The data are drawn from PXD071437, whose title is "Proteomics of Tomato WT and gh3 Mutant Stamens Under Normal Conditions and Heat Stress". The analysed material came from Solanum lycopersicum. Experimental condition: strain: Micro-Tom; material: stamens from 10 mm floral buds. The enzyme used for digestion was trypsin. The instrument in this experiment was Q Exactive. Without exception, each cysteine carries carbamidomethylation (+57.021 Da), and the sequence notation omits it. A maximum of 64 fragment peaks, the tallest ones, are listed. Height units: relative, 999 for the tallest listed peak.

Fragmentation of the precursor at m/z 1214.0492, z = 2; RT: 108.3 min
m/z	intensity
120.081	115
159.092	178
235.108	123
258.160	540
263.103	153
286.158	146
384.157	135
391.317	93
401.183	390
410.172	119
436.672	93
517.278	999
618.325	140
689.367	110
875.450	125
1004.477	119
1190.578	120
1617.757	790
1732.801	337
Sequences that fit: {"WVDFFDPDSQSVEWATPWSK": 0.99}
Mods: none
Chemical formula: C115H151N25O34
Error: -0.7 ppm
Intensity explained: 93%
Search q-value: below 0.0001
Source protein: Chlorophyll a-b binding protein CP24 10A, chloroplastic (CAP10A, P27524)
Location: 159-178
Protein's organism: Solanum lycopersicum
Precursor neutral mass: 2426.084 Da
Order taken from the database: W1-V2, P7-Q10, S11-V12, P17-K20
Annotated peaks: 120.081 is Imm-F, 159.092 is Imm-W, 235.108 is internal DF-CO, 258.160 is a2, 263.103 is internal DF, 286.158 is b2, 401.183 is b3, 410.172 is internal DFF, 517.278 is y4, 618.325 is y5, 689.367 is y6, 875.450 is y7, 1004.477 is y8, 1190.578 is y10, 1617.757 is y14, 1732.801 is y15